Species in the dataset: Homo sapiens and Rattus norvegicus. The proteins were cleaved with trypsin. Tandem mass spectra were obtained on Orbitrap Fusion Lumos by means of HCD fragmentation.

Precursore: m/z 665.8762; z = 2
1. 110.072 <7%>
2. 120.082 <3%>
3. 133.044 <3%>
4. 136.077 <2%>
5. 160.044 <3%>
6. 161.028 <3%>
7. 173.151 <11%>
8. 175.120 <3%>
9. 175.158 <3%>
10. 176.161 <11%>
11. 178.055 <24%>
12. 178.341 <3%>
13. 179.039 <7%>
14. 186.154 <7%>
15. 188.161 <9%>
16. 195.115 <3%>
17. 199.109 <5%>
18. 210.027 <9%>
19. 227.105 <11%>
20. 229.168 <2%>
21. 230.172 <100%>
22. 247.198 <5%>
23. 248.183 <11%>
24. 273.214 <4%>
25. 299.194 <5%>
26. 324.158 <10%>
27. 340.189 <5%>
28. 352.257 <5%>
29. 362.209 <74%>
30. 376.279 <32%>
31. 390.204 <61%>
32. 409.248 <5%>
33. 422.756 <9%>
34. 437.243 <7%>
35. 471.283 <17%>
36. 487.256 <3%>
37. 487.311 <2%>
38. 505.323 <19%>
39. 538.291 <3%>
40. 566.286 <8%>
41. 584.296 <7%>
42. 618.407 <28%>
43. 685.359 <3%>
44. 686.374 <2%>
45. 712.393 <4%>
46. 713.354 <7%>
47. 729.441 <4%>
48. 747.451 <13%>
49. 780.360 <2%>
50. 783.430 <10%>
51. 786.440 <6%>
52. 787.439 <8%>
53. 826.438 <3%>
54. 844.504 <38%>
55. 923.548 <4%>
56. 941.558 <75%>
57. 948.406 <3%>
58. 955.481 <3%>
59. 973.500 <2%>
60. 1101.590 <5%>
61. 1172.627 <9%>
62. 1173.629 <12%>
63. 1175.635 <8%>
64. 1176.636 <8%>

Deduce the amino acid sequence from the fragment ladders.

The precursor ion (m/z 665.8762, charge 2+) has a neutral mass of 1329.738 Da.

Here is the y series, read from the C-terminus and starting from water plus a proton (19.018):
y1 376.279: +357.261 = K(+229.16)
y2 505.323: +129.044 = E
y3 618.407: +113.084 = L/I
y4 747.451: +129.044 = E
y5 844.504: +97.053 = P
y6 941.558: +97.054 = P
Step from the final y ion to the whole peptide (MH+): 389.19 = C(+57.02) with the terminal +229.16

b fragments, read from the N-terminus, starting with one proton (1.007):
b1 390.204: +389.197 = C(+57.02) with the terminal +229.16
b2 487.256: +97.052 = P
b4 713.354: +226.098 = a gap that may be E + P (this step gives no order)
b5 826.438: +113.084 = L/I
b6 955.481: +129.043 = E
Spacing between the final b ion and MH+ minus water: 357.25 = K(+229.16)

The peptide [TMT6plex]-C[Carbamidomethyl]PPELEK[TMT6plex] is the match, with a theoretical mass of 1329.737 Da. The ladders do not distinguish L from I.

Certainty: confident, 99%
What each peak is: immonium C(cam) at 133.04 | int(PP) at 195.12 | int(PE-CO) at 199.11 | int(PE) at 227.11 | tag ion at 230.17 | int(PPE) at 324.16 | int(PEL) at 340.19 | a1 at 362.21 | y1 at 376.28 | b1 at 390.20 | y5²⁺ at 422.76 | int(PPEL) at 437.24 | y6²⁺ at 471.28 | b2 at 487.26 | y2-H2O at 487.31 | y2 at 505.32 | int(PPELE) at 566.29 | y3 at 618.41 | a4 at 685.36 | b4 at 713.35 | y4-H2O at 729.44 | y4 at 747.45 | b5 at 826.44 | y5 at 844.50 | y6-H2O at 923.55 | y6 at 941.56 | b6 at 955.48